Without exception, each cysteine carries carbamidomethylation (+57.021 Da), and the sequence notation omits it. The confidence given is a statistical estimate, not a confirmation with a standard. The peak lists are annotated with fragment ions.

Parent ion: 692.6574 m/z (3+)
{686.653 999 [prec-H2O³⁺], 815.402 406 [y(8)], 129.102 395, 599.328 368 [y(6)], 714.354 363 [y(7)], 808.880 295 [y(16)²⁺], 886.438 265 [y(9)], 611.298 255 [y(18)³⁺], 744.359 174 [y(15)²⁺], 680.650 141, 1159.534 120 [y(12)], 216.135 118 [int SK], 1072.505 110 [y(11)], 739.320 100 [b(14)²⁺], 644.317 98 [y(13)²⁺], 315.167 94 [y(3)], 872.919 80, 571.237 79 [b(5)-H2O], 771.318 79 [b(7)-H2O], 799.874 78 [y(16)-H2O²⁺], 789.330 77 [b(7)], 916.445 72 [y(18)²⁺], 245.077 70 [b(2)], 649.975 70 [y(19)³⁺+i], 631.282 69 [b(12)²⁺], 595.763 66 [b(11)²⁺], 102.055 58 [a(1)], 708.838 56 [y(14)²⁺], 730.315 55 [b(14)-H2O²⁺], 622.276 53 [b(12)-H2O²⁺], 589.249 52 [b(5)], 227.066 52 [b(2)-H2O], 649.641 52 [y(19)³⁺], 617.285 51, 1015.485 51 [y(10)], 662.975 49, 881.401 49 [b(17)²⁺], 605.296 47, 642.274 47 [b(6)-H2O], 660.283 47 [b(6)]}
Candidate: EDSKEAEKSGEATDGARPQA, probability 99%
Modified residues: none; Molecular formula: C82H134N26O37; Precursor mass error: +4.8 ppm; Explained intensity: 87%; Bond coverage: 14 of 19; Taxon: Homo sapiens; Neutral mass: 2074.950 Da; Order not fixed by the main ion series: S3-K4, G15-R17, P18-A20

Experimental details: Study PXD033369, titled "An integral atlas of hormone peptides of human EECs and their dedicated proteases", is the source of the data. In terms of species, the sample is from Homo sapiens. Lysates: urea lysis, methanol/chloroform peptide extraction; supernatants acidified. Reduction/alkylation, Oasis HLB SPE. Nano-LC C18 (Poroshell 50 cm), 95 min gradient, Orbitrap Exploris 480 DDA, stepped HCD. Conditions of this sample: genotype: wild type. Undigested sample; no protease applied. The mass spectrometer used for acquisition was Orbitrap Exploris 480.